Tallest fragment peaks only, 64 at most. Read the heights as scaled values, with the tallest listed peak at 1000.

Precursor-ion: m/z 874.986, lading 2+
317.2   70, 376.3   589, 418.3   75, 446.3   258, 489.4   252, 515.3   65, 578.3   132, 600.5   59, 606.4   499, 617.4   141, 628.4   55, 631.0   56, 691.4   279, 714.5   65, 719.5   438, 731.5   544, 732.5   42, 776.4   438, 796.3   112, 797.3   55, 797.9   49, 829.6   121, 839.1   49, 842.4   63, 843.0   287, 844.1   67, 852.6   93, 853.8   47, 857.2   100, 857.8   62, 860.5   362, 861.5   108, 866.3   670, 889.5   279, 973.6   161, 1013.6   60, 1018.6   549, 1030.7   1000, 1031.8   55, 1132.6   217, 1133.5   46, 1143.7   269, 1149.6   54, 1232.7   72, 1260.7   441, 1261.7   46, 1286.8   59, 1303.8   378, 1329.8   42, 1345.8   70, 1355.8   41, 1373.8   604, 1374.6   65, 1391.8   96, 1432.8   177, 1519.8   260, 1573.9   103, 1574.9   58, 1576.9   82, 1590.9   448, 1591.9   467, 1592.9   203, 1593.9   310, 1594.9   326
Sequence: (tmt)-SEC(cam)IGLENQIK(tmt)
Estimated confidence: near certain
Alternatives: none
Chemical formula: C69[13C]8H131N17[15N]2O24S; Theoretical neutral mass: 1747.9544 Da; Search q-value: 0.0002; Protein match: HAUS augmin-like complex subunit 6 (HAUS6, Q7Z4H7); Taxon: Homo sapiens
Ion assignments: 317.2 b1; 376.3 y1; 418.3 a2; 446.3 b2; 489.4 y2; 578.3 a3; 600.5 y3-NH3; 606.4 b3; 617.4 y3; 691.4 a4; 714.5 y4-NH3; 719.5 b4; 731.5 y4; 732.5 y4 13C; 776.4 b5; 860.5 y5; 861.5 y5 13C; 866.3 precursor-H2O++; 889.5 b6; 973.6 y6; 1013.6 y7-NH3; 1018.6 b7; 1030.7 y7; 1031.8 y7 13C; 1132.6 b8; 1133.5 b8 13C; 1143.7 y8; 1232.7 a9; 1260.7 b9; 1261.7 b9 13C; 1286.8 y9-NH3; 1303.8 y9; 1345.8 a10; 1355.8 b10-H2O; 1373.8 b10; 1374.6 b10 13C; 1432.8 y10

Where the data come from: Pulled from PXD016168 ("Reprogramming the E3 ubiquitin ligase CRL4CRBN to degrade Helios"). Origin (species): Homo sapiens. Sample conditions: run type: fraction series; strain: Jurkat; material: cells; health: T-cell acute lymphoblastic leukemia cell line; time: 4 hours; tmt channels: vehicle (DMSO) x3, ALV1 1 µM, ALV2 1 µM; fraction: 23. Digestion was done with trypsin. Setup: Orbitrap Fusion Lumos, CID. Fragment m/z values are accurate only to about 0.5.